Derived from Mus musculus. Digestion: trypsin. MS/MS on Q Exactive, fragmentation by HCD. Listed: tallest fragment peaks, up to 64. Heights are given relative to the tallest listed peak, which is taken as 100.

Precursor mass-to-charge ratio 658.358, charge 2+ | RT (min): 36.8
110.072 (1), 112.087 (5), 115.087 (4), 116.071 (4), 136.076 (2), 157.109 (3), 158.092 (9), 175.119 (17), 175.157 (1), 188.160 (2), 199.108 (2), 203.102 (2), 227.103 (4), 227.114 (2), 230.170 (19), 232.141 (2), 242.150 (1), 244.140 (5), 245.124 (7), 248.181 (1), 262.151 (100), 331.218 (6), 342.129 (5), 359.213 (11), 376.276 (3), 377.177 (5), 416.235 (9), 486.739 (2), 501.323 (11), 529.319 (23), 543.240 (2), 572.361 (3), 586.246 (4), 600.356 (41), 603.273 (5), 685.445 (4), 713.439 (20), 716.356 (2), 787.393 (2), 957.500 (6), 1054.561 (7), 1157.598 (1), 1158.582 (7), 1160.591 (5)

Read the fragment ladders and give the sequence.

The precursor ion (m/z 658.358, charge 2+) has a neutral mass of 1314.701 Da.

The y-ion series, read from the C-terminus, with a start of 19.018 (water plus a proton):
y1 175.119: +156.101 = R
y2 262.151: +87.032 = S
y3 377.177: +115.026 = D
y5 603.273: +226.096 = tentatively E + P, order unknown
y6 716.356: +113.083 = L/I
y7 787.393: +71.037 = A
y9 957.500: +170.107 = tentatively A + V, or G + L/I, order unknown
From the last y ion to the intact peptide (MH+): 358.21 = E with the terminal +229.16

b series read N-terminus first; origin at a proton (1.007):
b1 359.213: +358.206 = E with the terminal +229.16
b2 416.235: +57.022 = G
b3 529.319: +113.084 = L/I
b4 600.356: +71.037 = A
b5 713.439: +113.083 = L/I
b(n) 1054.561: +341.122 = a gap, not read here
Delta (MH+ - H2O - last b): 243.14 = tentatively R + S, order unknown

Partial sequence: (+229.16)-EGLAL<gap 226.096>DSR. Each L may be isoleucine.

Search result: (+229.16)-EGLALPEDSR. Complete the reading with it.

226.096: PE, 226.095 by calculation
Peptide mass: 1314.698 Da (calculated).

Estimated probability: 99%
Peaks accounted for:
- 175.119: y1
- 262.151: y2
- 377.177: y3
- 603.273: y5
- 716.356: y6
- 787.393: y7
- 957.500: y9
- 359.213: b1
- 416.235: b2
- 529.319: b3
- 600.356: b4
- 713.439: b5
- 1054.561: b8
- 157.109: y1-H2O
- 158.092: y1-NH3
- 244.140: y2-H2O
- 245.124: y2-NH3
- 586.246: y5-NH3
- 331.218: a1
- 501.323: a3
- 572.361: a4
- 685.445: a5
- 199.108: int. PE-CO
- 227.103: int. PE
- 242.150: int. GLA
- 342.129: int. PED
- 112.087: Imm-R-NH3
- 230.170: cleaved tag